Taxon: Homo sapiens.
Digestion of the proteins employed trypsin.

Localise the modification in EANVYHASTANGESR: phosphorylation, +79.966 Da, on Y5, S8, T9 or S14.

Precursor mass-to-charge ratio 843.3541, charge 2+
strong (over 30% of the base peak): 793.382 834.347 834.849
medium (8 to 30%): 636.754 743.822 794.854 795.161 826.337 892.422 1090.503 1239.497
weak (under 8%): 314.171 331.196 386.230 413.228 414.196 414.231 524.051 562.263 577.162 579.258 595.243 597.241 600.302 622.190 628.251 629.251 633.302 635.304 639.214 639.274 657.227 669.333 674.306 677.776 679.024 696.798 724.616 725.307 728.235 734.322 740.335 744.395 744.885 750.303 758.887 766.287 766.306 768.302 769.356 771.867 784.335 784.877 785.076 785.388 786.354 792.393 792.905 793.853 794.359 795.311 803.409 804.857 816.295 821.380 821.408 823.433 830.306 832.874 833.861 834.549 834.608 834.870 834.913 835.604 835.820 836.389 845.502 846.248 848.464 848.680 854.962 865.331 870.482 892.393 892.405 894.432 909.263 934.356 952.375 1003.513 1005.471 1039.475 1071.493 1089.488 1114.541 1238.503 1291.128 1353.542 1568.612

Agreement with b5 at 657.227, y8 at 821.380 and y9 at 892.405 is found for Y5 but not for S8. The ion evidence from b5 at 657.227, y8 at 821.380 and y9 at 892.405 matches a modified Y5 and not a modification on T9. Modification at Y5 explains y6 at 633.302, y8 at 821.380 and y9 at 892.405; modification at S14 does not. The site is Y5, and the peptide is written EANVY(+79.97)HASTANGESR.

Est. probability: 99%
Ion assignments: y5 562.263 | y6 633.302 | y8 821.380 | y9 892.405 | y11++ 636.754 | b4 414.196 | b5 657.227 | b7 865.331 | b8 952.375 | b11 1238.503 | y11-NH3++ 628.251 | y12-H2O 1353.542 | y12-NH3++ 677.776 | y13-H2O++ 734.322 | b5-H2O 639.214 | b8-H2O 934.356 | p-H3PO4++ 794.359 | p-H2O++ 834.347 | p-NH3++ 834.849